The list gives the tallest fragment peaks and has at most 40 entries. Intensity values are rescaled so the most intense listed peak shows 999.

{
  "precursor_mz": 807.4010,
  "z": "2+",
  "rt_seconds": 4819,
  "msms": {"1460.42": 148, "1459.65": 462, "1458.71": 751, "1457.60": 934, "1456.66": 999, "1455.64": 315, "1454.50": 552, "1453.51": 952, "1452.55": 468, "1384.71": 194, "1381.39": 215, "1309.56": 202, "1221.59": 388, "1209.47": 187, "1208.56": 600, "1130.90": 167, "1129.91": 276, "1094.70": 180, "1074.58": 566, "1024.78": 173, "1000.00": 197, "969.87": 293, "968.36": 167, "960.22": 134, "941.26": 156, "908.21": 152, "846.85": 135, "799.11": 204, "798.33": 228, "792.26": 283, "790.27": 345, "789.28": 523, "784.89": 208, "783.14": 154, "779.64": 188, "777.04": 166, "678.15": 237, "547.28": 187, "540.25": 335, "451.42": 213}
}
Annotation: y(4) 540.25, y(8) 1094.70, y(9) 1208.56, b(6) 1074.58, b(7) 1221.59, parent-H2O 2+ 798.33, y(9) isotope 1209.47
Sequence: [TMTpro]-TNYYVEFSMR (prob. 98%)
Mods: a TMTpro tag on the N-terminus; Calculated monoisotopic mass: 1612.7880 Da; Precursor mass error: -0.4 ppm; Cleavages seen: 4 of 9; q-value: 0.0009; Protein: Histidine-rich glycoprotein (Hrg, Q9ESB3); Taxon: Mus musculus; Order not shown by the fragments: Y3-E6, S8-R10

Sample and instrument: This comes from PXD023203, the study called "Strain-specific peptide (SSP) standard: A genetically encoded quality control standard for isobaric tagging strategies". Species of origin: Mus musculus. Protease: trypsin. Peptides were fragmented with CID and the spectra were recorded on Orbitrap Eclipse. MS2 resolution: low (0.5 m/z tolerance).